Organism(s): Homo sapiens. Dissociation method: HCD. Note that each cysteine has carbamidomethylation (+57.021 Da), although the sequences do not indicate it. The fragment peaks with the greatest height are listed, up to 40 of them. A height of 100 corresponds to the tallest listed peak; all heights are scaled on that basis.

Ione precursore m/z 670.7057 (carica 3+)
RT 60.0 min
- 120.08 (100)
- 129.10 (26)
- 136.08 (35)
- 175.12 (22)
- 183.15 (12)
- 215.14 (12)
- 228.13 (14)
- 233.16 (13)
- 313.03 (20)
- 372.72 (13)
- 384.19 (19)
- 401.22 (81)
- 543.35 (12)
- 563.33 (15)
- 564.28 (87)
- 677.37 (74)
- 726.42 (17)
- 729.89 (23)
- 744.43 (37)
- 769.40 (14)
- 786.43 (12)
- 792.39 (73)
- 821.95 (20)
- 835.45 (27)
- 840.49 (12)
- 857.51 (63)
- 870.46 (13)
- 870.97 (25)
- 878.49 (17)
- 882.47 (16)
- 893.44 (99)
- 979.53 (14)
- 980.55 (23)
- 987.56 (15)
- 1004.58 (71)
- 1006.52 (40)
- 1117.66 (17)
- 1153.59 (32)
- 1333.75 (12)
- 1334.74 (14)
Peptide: KSTLINSLFLTDLYPER [0.99]
PTMs: none
Backbone bonds with an ion: 10 of 16
Order taken from the database: K1-I5, N6-S7, P15-E16
Fragment annotation:
immonium F	120.08
immonium Y	136.08
y(1)	175.12
internal TL	215.14
internal IN	228.13
b(7)++	372.72
y(3)-NH3	384.19
y(3)	401.22
b(5)	543.35
y(4)	564.28
y(5)	677.37
b(7)-H2O	726.42
b(7)	744.43
y(6)	792.39
b(8)-NH3	840.49
b(8)	857.51
y(7)	893.44
b(9)-NH3	987.56
b(9)	1004.58
y(8)	1006.52
b(10)	1117.66
y(9)	1153.59
b(12)	1333.75
b(12) M+1	1334.74